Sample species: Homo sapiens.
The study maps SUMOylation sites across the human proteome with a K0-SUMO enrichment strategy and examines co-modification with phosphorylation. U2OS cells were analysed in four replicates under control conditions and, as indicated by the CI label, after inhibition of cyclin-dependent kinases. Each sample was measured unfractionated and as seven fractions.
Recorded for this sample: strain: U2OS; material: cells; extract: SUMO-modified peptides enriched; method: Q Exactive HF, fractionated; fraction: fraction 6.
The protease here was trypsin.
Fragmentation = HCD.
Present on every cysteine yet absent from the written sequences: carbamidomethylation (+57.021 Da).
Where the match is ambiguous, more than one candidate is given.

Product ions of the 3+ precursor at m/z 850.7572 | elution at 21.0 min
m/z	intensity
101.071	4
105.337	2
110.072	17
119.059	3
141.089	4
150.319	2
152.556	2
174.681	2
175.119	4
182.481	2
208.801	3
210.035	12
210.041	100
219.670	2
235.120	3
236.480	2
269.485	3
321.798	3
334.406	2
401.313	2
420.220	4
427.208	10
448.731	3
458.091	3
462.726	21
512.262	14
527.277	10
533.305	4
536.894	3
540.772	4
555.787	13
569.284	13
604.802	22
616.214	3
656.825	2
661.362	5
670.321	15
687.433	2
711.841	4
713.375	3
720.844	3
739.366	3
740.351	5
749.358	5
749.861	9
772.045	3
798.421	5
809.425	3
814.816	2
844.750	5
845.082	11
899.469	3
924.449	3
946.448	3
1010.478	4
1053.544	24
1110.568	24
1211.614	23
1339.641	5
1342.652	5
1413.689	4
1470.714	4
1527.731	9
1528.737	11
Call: RNISMHNAVGGAMTGPGTHQLSSAR
Certainty: 0.99
Not ruled out: nothing close
PTMs: none
Molecular formula: C103H172N38O34S2
Theoretical neutral mass: 2549.2340 Da
Share of listed intensity explained: 64%
Backbone bonds with an ion: 16 of 24
Species: Homo sapiens
Measured neutral mass: 2549.250 Da
Fragment matches:
- y11, 1110.568
- y10, 1053.544
- y12, 1211.614
- b12++, 604.802
- b8++, 462.726
- immonium H, 110.072
- b13++, 670.321
- b9++, 512.262
- b11++, 569.284
- y11++, 555.787
- precursor-NH3+++, 845.082
- y16 13C, 1528.737
- y10++, 527.277
- b7++, 427.208
- y16, 1527.731
- b15++ 13C, 749.861
- b15-H2O++, 740.351
- y7, 798.421
- b13, 1339.641
- b15++, 749.358
- y6, 661.362
- y13, 1342.652
- precursor-H2O+++, 844.750
- b14-H2O++, 711.841
- y15, 1470.714
- b10++, 540.772
- y1, 175.119
- y4, 420.220
- y5, 533.305
- immonium Q, 101.071
- y14, 1413.689
- b14++, 720.844
- b6, 739.366
- y8, 899.469
- b8, 924.449